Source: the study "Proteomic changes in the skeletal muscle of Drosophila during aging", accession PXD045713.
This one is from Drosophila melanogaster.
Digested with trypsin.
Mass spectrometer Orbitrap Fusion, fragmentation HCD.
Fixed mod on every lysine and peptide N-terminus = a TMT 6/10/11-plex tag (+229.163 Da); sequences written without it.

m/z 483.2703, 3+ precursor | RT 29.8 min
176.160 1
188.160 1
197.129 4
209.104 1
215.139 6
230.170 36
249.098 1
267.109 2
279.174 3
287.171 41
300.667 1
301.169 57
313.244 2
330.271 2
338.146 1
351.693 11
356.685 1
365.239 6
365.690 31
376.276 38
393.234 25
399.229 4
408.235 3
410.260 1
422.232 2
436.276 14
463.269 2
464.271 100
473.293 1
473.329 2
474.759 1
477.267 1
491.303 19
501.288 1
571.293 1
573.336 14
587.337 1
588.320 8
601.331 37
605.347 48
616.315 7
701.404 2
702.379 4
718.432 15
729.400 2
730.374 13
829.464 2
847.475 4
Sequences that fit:
#1 YAHEINDK 99%
Mods: only the fixed ones; Elemental formula: C59[13C]8H104N14[15N]2O19; Theoretical neutral mass: 1446.7873 Da; Error: +1.2 ppm; Intensity explained: 83%; Bonds covered: 7 of 7; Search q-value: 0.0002; Protein match: Transport and Golgi organization protein 11 (Tango11, Q961C9); Residues: 24-31; Protein's organism: Drosophila melanogaster; Order not fixed by the main ion series: none
Peak annotations:
176.160 1 ?
188.160 1 ?
197.129 4 ?
209.104 1 int(AH)
215.139 6 ?
230.170 36 cleaved tag
249.098 1 int(HE-H2O)
267.109 2 int(HE)
279.174 3 ?
287.171 41 ?
300.667 1 ?
301.169 57 b3++
313.244 2 ?
330.271 2 ?
338.146 1 int(AHE)
351.693 11 ?
356.685 1 b4-H2O++
365.239 6 a1+
365.690 31 b4++
376.276 38 y1+
393.234 25 b1+
399.229 4 ?
408.235 3 ?
410.260 1 ?
422.232 2 b5++
436.276 14 a2+
463.269 2 ?
464.271 100 b2+
473.293 1 y2-H2O+
473.329 2 ?
474.759 1 ?
477.267 1 precursor-H2O+++
491.303 19 y2+
501.288 1 ?
571.293 1 ?
573.336 14 a3+
587.337 1 y3-H2O+
588.320 8 y3-NH3+
601.331 37 b3+
605.347 48 y3+
616.315 7 ?
701.404 2 y4-NH3+
702.379 4 a4+
718.432 15 y4+
729.400 2 ?
730.374 13 b4+
829.464 2 y5-H2O+
847.475 4 y5+